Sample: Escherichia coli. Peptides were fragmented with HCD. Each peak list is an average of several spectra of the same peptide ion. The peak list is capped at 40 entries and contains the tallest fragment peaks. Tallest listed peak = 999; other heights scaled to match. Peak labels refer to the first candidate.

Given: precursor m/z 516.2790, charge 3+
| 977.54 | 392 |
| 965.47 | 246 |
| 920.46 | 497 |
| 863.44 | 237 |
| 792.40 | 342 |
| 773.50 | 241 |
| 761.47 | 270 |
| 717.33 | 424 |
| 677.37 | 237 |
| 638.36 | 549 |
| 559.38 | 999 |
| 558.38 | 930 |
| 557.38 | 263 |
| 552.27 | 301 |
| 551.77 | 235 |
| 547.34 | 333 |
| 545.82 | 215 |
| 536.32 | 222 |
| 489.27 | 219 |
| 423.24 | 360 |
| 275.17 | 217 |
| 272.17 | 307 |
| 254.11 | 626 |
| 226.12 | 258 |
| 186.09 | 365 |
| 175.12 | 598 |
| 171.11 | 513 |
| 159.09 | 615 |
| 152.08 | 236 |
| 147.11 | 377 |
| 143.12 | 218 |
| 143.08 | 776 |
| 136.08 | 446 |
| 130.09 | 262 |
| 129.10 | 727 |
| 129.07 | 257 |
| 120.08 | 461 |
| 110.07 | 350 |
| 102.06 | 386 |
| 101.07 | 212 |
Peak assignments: 101.07 immonium Q, 102.06 immonium E, 120.08 immonium F, 175.12 y1+, 254.11 b2-H2O+, 272.17 y2+, 489.27 y8++, 545.82 y9++, 547.34 y4+, 552.27 b5-H2O+, 761.47 y6+, 977.54 y8+
Rank 1: [Acetyl]-TQANLSETLFKPR (prob. 99%)
Molecular formula: C68H111N19O22
Intensity explained: 27%
Taxon: Escherichia coli